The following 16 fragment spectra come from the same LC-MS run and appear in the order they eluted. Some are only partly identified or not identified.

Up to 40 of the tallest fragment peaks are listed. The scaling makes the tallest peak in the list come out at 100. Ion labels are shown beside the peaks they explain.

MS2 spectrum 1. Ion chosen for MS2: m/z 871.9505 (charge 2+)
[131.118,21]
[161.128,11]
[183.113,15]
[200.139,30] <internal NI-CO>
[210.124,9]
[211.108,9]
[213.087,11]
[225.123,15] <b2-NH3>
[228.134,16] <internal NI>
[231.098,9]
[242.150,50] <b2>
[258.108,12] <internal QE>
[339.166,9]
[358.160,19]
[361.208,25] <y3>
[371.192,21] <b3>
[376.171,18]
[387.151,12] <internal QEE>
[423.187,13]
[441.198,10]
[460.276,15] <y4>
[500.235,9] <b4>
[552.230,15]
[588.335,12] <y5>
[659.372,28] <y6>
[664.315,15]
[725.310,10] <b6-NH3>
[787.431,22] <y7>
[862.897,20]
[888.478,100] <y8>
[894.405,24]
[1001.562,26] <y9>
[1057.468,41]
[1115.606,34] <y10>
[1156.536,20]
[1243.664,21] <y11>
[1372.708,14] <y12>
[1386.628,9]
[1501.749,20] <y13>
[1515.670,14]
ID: LQEEQNITQAQVAE(me)K
How sure: 80%
Lower-ranked matches: LQEEQNITQAQVAEK(me) (10%)
The peaks do not settle the modification site.

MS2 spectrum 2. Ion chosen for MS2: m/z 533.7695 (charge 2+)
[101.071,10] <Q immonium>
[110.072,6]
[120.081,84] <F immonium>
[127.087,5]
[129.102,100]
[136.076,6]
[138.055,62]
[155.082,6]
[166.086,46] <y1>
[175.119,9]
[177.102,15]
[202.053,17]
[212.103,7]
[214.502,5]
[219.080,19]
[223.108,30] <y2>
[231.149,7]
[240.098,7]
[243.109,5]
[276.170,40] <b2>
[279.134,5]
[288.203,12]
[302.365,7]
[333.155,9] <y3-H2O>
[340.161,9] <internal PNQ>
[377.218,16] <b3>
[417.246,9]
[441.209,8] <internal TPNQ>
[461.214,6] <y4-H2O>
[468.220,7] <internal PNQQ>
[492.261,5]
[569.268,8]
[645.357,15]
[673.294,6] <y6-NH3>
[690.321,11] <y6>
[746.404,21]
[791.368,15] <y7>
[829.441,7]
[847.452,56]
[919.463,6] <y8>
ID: FKTPNQQGF
How sure: 99%
Lower-ranked matches: -
Bonds covered: 5 of 8

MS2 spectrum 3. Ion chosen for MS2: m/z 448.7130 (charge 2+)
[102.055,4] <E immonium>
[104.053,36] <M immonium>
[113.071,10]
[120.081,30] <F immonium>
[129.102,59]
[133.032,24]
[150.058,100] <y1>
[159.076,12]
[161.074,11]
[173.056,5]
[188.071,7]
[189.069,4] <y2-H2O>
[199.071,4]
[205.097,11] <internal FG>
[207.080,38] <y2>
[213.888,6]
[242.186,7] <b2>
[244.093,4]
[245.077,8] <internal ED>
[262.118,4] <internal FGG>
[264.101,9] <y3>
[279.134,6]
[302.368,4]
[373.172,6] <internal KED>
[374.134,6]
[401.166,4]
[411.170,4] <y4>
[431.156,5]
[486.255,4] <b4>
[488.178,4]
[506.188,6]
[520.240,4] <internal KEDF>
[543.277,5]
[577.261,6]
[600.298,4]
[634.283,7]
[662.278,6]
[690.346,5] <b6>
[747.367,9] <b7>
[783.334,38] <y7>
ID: IKEDFGGM
How sure: 99%
Lower-ranked matches: -
Bonds covered: 6 of 7

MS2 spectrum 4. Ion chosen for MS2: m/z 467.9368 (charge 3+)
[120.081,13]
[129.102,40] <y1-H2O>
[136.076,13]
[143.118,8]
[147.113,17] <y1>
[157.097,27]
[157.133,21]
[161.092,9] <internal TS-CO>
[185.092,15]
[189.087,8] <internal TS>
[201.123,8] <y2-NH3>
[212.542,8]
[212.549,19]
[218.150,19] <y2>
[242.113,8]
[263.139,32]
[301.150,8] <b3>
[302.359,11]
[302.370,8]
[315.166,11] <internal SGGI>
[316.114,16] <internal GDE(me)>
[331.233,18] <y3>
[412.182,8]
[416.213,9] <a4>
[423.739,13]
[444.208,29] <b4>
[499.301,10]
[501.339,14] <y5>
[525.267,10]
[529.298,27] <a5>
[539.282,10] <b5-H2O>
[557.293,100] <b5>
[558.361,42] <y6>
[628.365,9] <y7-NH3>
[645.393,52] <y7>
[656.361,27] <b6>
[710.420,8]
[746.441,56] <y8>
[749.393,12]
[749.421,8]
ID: KGDE(me)IVTSGGILAK
How sure: 75%
Lower-ranked matches: KGD(me)EIVTSGGILAK (10%); K(me)GDEIVTSGGILAK (5%)
The peaks do not settle the modification site.

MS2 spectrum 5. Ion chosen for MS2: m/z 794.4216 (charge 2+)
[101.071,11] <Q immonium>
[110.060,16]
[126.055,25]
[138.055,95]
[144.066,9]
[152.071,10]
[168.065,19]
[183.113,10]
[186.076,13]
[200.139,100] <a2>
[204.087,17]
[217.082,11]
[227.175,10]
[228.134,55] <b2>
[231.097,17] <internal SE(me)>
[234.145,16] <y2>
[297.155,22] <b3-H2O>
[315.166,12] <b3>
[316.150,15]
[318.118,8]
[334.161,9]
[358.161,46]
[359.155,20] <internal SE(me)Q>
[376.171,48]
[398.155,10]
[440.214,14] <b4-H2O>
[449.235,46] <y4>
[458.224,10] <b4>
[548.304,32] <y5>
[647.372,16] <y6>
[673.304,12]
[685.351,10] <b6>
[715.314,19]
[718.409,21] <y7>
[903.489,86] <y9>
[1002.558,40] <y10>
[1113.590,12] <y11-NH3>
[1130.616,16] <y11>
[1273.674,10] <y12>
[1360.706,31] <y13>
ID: NISE(me)QVGQAVVSQSK
How sure: 90%
Lower-ranked matches: -
Bonds covered: 10 of 14

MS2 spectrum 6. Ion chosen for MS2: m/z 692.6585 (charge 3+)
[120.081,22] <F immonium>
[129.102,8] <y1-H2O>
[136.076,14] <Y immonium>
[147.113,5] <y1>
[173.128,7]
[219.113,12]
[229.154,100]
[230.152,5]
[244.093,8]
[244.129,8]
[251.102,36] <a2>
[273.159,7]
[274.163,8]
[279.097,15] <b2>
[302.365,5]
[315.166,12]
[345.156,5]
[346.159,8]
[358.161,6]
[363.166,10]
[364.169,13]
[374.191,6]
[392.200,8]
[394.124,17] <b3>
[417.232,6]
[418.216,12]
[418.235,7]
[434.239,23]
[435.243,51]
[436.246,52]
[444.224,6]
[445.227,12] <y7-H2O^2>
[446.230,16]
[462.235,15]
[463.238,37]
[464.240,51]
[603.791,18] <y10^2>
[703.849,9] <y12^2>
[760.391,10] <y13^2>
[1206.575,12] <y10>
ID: DYDYLTVPSDRFEQ(deam)QAK
How sure: 50%
Lower-ranked matches: DYDYLTVPSDRFEQQ(deam)AK (30%)
The peaks do not settle the modification site.

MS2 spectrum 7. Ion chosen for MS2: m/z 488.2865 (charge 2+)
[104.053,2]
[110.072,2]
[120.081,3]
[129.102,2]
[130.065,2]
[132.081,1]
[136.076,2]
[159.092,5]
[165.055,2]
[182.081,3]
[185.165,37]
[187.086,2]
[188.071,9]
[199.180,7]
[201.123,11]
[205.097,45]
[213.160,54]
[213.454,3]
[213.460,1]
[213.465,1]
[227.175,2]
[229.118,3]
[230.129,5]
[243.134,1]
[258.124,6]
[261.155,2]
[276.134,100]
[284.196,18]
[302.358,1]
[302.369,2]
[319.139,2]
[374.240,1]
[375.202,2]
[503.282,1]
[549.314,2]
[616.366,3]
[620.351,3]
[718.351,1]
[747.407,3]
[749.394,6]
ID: unknown

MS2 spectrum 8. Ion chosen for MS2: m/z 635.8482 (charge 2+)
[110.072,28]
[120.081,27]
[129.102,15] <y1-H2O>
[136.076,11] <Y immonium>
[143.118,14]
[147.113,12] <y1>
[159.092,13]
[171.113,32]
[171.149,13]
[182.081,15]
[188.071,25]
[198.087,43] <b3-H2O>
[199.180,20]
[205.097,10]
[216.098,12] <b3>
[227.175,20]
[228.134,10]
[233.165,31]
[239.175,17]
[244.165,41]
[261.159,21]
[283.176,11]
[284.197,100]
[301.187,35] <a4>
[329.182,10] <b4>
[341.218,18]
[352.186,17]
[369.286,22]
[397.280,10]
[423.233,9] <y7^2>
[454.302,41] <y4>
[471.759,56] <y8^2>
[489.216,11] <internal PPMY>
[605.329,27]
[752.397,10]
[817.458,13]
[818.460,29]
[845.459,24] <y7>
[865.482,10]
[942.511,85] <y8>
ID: GTGLPPMYPPLK
How sure: 90%
Lower-ranked matches: -
Bonds covered: 5 of 11

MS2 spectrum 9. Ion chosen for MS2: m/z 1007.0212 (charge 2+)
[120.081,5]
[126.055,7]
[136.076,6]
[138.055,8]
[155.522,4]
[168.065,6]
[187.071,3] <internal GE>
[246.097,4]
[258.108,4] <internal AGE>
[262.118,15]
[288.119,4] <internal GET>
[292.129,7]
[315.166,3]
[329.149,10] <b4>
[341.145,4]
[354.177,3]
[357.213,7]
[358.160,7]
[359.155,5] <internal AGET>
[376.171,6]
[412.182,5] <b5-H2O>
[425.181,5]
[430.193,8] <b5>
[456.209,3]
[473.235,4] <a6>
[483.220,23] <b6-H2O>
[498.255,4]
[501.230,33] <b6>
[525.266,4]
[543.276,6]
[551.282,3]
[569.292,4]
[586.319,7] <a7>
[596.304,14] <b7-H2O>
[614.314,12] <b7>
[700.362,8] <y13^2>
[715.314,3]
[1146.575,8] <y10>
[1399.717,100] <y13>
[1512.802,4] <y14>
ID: AAGETAIPGVTSENLANEIR
How sure: 90%
Lower-ranked matches: -
Bonds covered: 5 of 19

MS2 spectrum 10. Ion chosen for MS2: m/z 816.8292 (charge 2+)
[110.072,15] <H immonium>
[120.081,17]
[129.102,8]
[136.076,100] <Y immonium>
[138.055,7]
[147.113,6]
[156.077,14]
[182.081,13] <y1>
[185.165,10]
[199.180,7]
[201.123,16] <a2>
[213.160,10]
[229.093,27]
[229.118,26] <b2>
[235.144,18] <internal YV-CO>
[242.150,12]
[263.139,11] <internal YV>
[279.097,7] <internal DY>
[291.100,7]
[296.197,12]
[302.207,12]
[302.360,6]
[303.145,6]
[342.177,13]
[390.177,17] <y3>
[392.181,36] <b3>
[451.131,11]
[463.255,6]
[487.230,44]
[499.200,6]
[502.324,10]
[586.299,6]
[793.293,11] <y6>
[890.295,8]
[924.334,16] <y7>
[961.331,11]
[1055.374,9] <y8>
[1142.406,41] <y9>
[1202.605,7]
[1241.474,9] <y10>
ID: LDYVSMMC(cam)NEHAY
How sure: 99%
Lower-ranked matches: -
Bonds covered: 8 of 12

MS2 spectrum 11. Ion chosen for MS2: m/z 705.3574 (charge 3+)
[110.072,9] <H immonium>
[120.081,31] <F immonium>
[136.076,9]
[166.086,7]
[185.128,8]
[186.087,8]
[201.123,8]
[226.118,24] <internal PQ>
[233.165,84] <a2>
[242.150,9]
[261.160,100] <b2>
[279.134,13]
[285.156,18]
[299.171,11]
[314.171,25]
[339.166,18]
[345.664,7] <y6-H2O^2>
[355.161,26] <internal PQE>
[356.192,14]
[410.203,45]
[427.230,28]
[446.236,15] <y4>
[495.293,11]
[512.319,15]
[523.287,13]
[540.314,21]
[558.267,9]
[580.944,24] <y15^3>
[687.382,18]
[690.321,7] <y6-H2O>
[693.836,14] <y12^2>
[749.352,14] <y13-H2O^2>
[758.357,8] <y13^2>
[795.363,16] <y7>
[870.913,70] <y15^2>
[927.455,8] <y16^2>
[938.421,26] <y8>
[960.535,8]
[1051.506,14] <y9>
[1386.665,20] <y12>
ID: LFIPQEPTHIE(me)SFDEAAR
How sure: 40%
Lower-ranked matches: -

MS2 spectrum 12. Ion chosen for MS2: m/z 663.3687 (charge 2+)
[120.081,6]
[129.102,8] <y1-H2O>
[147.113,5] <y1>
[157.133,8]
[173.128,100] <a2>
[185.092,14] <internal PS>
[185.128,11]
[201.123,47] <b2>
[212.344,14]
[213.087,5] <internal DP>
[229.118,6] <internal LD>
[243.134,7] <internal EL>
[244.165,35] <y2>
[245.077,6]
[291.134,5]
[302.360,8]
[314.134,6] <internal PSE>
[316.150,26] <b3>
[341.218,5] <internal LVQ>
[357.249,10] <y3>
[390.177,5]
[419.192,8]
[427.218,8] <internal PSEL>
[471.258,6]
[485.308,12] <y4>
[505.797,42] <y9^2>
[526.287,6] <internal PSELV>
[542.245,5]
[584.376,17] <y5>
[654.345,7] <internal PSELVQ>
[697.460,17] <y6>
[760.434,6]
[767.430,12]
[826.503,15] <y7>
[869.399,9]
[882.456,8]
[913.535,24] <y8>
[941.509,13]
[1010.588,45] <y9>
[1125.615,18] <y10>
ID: SLDPSELVQLPK
How sure: 99%
Lower-ranked matches: -
Bonds covered: 10 of 11

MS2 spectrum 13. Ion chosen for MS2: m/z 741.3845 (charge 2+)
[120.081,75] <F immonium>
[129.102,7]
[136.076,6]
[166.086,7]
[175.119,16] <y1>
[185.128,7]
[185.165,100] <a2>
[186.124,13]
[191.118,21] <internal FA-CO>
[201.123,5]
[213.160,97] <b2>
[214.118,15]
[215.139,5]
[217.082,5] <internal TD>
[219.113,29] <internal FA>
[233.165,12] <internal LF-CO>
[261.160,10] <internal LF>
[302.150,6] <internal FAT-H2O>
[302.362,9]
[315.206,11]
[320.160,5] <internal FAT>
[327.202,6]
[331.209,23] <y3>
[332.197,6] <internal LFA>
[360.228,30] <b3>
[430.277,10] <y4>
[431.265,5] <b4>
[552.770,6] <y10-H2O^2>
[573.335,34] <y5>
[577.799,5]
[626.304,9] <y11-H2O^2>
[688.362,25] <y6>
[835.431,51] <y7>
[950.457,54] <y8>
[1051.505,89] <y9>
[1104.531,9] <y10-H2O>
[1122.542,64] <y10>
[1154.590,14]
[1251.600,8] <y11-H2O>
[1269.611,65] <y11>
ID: VLFATDFDE(me)VGVR
How sure: 90%
Lower-ranked matches: -
Bonds covered: 10 of 12

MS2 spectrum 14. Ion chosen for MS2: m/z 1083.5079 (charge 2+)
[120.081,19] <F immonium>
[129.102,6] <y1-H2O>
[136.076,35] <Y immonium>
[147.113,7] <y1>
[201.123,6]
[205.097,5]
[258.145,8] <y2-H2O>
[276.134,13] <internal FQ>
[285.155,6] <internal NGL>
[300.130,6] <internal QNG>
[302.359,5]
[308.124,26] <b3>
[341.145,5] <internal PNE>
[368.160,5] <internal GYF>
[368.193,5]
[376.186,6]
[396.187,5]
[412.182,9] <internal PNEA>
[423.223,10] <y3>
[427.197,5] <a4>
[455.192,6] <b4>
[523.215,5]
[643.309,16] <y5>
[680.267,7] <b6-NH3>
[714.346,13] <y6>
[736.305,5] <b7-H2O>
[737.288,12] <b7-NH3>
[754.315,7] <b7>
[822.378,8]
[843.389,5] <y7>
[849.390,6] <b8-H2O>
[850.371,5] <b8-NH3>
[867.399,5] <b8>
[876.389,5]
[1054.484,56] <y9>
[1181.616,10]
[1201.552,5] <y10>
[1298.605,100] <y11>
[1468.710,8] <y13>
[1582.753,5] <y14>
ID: SGYFQNGLPFPNEAGYFEK via the M+1 peak
How sure: 99%
Lower-ranked matches: -
Bonds covered: 13 of 18

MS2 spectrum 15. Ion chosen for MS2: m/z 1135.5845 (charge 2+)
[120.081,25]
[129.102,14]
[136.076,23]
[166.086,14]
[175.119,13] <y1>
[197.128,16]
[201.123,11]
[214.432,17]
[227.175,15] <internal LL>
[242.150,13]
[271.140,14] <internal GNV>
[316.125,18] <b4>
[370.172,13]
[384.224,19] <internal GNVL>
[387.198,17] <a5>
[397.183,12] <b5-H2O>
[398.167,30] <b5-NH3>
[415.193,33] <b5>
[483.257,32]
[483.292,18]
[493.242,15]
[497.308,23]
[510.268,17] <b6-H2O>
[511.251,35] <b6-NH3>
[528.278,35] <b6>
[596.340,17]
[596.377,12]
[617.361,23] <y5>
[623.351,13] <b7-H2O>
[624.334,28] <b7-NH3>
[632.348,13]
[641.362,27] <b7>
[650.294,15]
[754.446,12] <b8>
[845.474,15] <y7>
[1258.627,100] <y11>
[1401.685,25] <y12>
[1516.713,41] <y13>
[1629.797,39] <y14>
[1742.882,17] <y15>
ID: SGGNVLLLDE(me)PSNDLDVETLR
How sure: 90%
Lower-ranked matches: -
Bonds covered: 10 of 20

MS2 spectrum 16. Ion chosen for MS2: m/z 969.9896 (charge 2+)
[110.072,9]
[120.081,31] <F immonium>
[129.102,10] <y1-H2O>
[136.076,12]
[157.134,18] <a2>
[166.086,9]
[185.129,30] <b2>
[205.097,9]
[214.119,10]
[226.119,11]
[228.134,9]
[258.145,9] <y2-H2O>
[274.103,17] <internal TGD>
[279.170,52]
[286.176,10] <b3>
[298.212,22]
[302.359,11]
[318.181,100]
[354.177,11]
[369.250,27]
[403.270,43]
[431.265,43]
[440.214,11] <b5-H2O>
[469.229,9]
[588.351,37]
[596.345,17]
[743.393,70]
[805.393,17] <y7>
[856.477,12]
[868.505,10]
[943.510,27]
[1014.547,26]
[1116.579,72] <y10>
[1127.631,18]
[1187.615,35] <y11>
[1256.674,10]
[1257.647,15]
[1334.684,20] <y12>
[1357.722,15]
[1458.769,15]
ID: ALTGDFFAPTLSAE(me)LDEK
How sure: 30%
Lower-ranked matches: -

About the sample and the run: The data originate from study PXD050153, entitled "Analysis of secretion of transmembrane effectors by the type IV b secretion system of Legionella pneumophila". Sample from Legionella pneumophila. enzyme=trypsin. Instrument: Q Exactive; fragmentation: HCD.